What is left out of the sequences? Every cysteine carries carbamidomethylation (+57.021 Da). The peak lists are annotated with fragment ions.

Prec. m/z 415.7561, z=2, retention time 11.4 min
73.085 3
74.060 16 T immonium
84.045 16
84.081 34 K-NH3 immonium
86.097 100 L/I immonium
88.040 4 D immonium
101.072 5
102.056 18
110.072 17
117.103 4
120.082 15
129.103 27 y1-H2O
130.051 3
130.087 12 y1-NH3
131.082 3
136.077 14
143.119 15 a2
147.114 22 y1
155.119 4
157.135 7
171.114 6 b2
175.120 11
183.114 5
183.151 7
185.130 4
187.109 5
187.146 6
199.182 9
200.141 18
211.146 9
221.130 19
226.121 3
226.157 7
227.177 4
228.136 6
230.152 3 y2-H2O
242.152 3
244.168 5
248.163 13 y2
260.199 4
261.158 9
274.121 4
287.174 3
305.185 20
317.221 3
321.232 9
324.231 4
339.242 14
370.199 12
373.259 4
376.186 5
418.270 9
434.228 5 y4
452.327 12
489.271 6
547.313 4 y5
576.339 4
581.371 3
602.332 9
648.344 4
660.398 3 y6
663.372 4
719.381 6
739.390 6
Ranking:
  GIIIADTK [near certain, 99%]
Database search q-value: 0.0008
Source protein: Phosphoribosylaminoimidazole-succinocarboxamide synthase (ADE1, P27616)
Precursor neutral mass: 829.498 Da
Residues the ladder does not order: G1-I2, A5-D6

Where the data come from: Organism(s): Saccharomyces cerevisiae. Experimental condition: method: nano C18 LC, Orbitrap Fusion DDA, label-free. Protein cleavage by trypsin. The peptide ions were fragmented by HCD.